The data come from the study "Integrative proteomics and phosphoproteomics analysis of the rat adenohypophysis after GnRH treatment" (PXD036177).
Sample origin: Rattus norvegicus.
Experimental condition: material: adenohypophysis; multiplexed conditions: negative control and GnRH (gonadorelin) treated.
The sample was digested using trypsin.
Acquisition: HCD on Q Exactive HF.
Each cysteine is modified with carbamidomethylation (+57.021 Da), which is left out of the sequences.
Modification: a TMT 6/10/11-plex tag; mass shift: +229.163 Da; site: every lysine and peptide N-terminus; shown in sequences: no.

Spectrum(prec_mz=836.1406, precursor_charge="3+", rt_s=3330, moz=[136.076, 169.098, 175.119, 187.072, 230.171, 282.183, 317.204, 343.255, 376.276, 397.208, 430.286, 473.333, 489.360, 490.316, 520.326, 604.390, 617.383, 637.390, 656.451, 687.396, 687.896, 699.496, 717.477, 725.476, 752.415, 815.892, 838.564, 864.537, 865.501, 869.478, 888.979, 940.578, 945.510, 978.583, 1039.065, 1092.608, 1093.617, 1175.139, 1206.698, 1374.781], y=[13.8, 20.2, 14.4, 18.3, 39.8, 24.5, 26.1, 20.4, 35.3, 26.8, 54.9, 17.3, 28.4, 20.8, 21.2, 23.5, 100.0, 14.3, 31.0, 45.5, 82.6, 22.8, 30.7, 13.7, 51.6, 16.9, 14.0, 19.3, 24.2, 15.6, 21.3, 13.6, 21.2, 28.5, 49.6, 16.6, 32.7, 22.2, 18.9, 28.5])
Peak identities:
- y1 +K, 376.276
- y3 +SG, 520.326
- y4 +P, 617.383
- y14^2+, 869.478
- y17^2+ +PLE, 1039.065
- b1 +S, 317.204
- b2 +I, 430.286
- internal-PLEG, 397.208
- intact tag, 230.171
Possible identities:
* SIPLEGLVQSELMQLPSGK plus a sodium ion in place of a proton (+21.982 Da), site not determined (about even)
Measured neutral mass: 2505.400 Da